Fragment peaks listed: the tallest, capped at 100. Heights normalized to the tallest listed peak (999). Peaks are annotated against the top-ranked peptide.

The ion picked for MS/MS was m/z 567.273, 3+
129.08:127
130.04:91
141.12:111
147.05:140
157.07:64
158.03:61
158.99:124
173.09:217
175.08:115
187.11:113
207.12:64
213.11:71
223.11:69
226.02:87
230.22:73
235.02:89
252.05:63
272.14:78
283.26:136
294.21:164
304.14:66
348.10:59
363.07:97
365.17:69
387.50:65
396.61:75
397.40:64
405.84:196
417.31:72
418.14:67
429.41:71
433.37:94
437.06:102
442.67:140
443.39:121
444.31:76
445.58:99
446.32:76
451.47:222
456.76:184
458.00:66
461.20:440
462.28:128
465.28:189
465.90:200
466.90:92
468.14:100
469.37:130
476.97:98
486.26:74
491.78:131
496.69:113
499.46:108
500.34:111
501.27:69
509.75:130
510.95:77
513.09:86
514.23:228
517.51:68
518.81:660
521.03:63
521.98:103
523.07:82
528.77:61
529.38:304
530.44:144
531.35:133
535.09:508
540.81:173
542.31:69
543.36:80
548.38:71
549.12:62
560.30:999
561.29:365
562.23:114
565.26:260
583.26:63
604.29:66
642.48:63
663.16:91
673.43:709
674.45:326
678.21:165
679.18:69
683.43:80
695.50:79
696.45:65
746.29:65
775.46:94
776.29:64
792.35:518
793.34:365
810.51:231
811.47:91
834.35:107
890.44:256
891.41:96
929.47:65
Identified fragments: 175.08 -> y(1), 560.30 -> y(5), 673.43 -> y(6), 810.51 -> y(7), 405.84 -> y(7)^2, 294.21 -> b(2), 663.16 -> b(5), 890.44 -> b(7), 514.23 -> b(8)^2, 542.31 -> y(5)-H2O, 543.36 -> y(5)-NH3, 565.26 -> b(5)-H3PO4, 283.26 -> b(5)-H3PO4^2, 792.35 -> b(7)-H3PO4, 929.47 -> b(8)-H3PO4, 465.28 -> b(8)-H3PO4^2, 521.98 -> b(9)-H3PO4^2, 129.08 -> a(1), 461.20 -> b(3) or y(4), 535.09 -> prec-H3PO4^3, 561.29 -> y(5)+i, 674.45 -> y(6)+i, 811.47 -> y(7)+i, 891.41 -> b(7)+i
Likeliest peptide: RHS(+79.97)SDINHLVTQGR
P(correct): 0.60
Also possible: RHSS(+79.97)DINHLVTQGR (0.40)
From protein: Formin-binding protein 1-like (Fnbp1l, Q8K012)
Residues: 486-499
Organism: Mus musculus

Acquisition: Origin (species): Mus musculus. Instrument for these spectra: Orbitrap Fusion Lumos. MS2 resolution: low (0.5 m/z tolerance).